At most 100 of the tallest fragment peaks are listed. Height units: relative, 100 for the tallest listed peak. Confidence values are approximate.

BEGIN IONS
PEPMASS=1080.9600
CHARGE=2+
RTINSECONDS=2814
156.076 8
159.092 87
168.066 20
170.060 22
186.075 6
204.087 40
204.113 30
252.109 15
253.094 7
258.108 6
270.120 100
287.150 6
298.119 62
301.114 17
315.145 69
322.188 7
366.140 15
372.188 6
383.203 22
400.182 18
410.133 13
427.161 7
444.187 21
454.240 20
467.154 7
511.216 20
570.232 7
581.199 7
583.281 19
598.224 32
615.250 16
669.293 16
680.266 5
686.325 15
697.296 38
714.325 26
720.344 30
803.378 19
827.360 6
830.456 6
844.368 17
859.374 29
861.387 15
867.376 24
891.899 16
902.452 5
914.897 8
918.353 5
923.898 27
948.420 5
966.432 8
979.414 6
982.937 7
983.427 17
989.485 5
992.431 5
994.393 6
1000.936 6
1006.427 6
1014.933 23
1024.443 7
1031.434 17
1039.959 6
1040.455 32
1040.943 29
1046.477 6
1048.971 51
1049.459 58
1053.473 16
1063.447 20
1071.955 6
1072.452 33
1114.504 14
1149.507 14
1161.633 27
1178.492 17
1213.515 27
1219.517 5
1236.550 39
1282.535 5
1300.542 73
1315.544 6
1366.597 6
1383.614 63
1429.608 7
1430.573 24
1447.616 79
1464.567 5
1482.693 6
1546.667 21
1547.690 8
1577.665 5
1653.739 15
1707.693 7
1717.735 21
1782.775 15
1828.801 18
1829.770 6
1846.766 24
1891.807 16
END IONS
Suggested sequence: WQEGNVFSC(cam)SVM(ox)HEALHN [confident, 99%]
Molecular formula: C92H133N27O30S2; Monoisotopic mass: 2159.9153 Da; Error: -4.6 ppm; Explained intensity: 69%; Bond coverage: 15 of 17; From protein: Immunoglobulin heavy constant gamma 4 (IGHG4, P01861); Location: 297-314
What each peak is: y2 +HN 270.120; y3 +L 383.203; y4 +A 454.240; y5 +E 583.281; y6 +H 720.344; y7 +M(ox) 867.376; y8 +V 966.432; y9 +S 1053.473; y10 +C(cam) 1213.515; y11 +S 1300.542; y12 +F 1447.616; y13 +V 1546.667; y15 +GN 1717.735; y15(2+) 859.374; y16 +E 1846.766; y16(2+) 923.898; b2 +WQ 315.145; b3 +E 444.187; b5 +GN 615.250; b6 +V 714.325; b7 +F 861.387; b8 +S 948.420; b14 1707.693; b16 +AL 1891.807; b17(2+) +H 1014.933; y2-H2O 252.109; y2-NH3 253.094; y7-CH4SO 803.378; y8-CH4SO 902.452; y10-CH4SO 1149.507; y11-H2O 1282.535; y12-CH4SO 1383.614; y12-H2O 1429.608; y12-NH3 1430.573; y15-CH4SO 1653.739; y16-CH4SO 1782.775; y16-NH3 1829.770; y16-CH4SO(2+) 891.899; y16-H2O(2+) 914.897; y17-NH3(2+) 979.414; b2-NH3 298.119; b3-NH3 427.161; b5-NH3 598.224; b6-NH3 697.296; b7-NH3 844.368; b17-NH3(2+) 1006.427; a2 287.150; a6 686.325; parent-CH4SO(2+) 1048.971; parent-H2O(2+) 1071.955; parent-NH3(2+) 1072.452; internal-QE 258.108; internal-EGN 301.114; internal-ALH 322.188; internal-EGNV 400.182; imm. W 159.092

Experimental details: Origin (species): Homo sapiens. Serum IgG affinity-purified on desmoglein (Dsg1/Dsg3); bound and unbound fractions, heavy chains analysed, digested and run by LC-MS/MS on a Q Exactive Plus. The sample: material: serum antibodies; extract: desmoglein affinity-purified (bound) fraction; method: LC-MS/MS, Q Exactive Plus. These are HCD spectra.